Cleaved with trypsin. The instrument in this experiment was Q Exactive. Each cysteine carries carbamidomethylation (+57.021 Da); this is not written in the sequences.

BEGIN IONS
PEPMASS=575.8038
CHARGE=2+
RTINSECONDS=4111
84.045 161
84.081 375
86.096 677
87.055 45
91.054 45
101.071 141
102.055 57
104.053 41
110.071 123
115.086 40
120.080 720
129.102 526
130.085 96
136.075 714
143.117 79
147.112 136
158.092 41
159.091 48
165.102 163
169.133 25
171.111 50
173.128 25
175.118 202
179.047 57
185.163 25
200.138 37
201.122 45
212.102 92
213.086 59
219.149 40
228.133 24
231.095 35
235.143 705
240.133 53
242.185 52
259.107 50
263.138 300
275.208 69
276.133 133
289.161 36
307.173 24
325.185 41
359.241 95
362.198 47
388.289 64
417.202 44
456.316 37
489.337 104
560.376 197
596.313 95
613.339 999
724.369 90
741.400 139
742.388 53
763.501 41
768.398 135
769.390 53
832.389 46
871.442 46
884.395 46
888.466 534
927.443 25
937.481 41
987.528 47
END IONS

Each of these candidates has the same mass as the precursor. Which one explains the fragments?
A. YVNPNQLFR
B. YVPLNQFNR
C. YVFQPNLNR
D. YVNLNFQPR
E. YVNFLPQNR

The answer is C. Match counts for b and y ions: 4 for A, 5 for B, 8 for C, 4 for D and 5 for E.

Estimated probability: 99%
Peak identities:
613.339 y5
120.080 immonium F
136.075 immonium Y
235.143 a2
86.096 immonium L/I
888.466 y7
263.138 b2
175.118 y1
84.045 immonium Q-NH3
101.071 immonium Q
741.400 y6
276.133 internal-FQ
596.313 y5-NH3
212.102 internal-PN
724.369 y6-NH3
987.528 y8
871.442 y7-NH3
87.055 immonium N
158.092 y1-NH3
325.185 internal-PNL
200.138 internal-NL-CO
289.161 y2
307.173 y5^2+
228.133 internal-NL